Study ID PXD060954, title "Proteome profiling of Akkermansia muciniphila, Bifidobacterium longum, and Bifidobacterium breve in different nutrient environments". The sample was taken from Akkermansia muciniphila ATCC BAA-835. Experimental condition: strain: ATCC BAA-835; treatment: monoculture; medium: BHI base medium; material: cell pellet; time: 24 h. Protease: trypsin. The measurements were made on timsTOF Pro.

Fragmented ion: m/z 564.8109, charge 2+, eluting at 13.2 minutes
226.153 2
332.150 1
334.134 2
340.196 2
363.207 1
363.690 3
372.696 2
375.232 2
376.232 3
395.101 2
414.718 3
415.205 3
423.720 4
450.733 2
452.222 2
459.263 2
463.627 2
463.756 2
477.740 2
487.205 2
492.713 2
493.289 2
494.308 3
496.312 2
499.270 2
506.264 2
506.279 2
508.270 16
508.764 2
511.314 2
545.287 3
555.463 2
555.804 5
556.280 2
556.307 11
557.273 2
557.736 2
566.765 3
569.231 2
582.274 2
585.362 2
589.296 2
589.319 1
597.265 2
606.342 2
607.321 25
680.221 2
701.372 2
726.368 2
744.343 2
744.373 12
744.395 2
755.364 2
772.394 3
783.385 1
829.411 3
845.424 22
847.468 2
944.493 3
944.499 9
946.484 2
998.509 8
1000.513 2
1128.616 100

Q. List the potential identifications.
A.
- LAVTHTMISR: confident

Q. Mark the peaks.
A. {"parent": 1128.616, "y5": 607.321, "y7": 845.424, "y9++": 508.270, "y6": 744.373, "parent-NH3++": 556.307, "y8": 944.499, "y9-NH3": 998.509, "parent-H2O++": 555.804, "y6-H2O++": 363.690, "y6++": 372.696, "y6-H2O": 726.368, "y9-H2O++": 499.270, "y8-H2O++": 463.756, "y4": 506.279, "y3": 375.232, "y5-H2O": 589.319}

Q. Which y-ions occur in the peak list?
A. y3, y4, y5, y6, y7, y8 and y9.